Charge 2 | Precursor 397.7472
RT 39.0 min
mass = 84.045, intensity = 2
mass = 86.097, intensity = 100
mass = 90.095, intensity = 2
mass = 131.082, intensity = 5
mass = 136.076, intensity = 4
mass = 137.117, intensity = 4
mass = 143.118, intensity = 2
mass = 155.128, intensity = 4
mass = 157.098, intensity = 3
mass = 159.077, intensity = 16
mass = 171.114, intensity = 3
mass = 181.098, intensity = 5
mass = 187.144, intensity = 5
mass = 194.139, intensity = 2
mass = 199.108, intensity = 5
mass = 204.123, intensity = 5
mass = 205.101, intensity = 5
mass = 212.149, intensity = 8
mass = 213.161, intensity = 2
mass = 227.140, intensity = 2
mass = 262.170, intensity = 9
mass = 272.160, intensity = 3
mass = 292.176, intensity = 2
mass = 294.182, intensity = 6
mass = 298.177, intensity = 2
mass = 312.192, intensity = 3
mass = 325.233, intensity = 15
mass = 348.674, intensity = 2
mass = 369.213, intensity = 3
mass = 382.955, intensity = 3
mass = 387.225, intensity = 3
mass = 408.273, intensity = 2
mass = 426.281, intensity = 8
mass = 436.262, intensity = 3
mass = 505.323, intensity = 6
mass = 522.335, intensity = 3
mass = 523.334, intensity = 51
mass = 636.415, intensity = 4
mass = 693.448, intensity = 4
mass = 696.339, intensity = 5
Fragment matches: 155.128 (y(1) +K[Label:13C(6)15N(2)]); 212.149 (y(2) +G); 325.233 (y(3) +L); 426.281 (y(4) +T); 523.334 (y(5) +P); 262.170 (y(5)++); 636.415 (y(6) +I); 159.077 (b(2) +TG); 272.160 (b(3) +I); 369.213 (b(4) +P); 137.117 (y(1)-H2O); 194.139 (y(2)-H2O); 408.273 (y(4)-H2O); 505.323 (y(5)-H2O); 131.082 (a(2)); 143.118 (int(GI-CO)); 171.114 (int(GI)); 181.098 (int(PT-H2O)); 199.108 (int(PT)); 294.182 (int(IPT-H2O)); 312.192 (int(IPT)); 86.097 (imm L/I)
Putative peptide: TGIPTLGK[Label:13C(6)15N(2)], high, 99%
Modified residues: a heavy SILAC label on K8
Precursor error: +1.2 ppm
Share of listed intensity explained: 83%
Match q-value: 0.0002
Protein's organism: Homo sapiens
Observed mass: 793.480 Da
Residues the ladder does not order: T1-G2

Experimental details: Source organism: Homo sapiens. Experimental condition: strain: HAP1; material: cells; dose: 5 µM; time: 4 hours; extract: diGly (ubiquitin remnant) peptide enrichment. Enzymatic digestion was performed using trypsin. Mass spectrometer Q Exactive Plus, fragmentation HCD.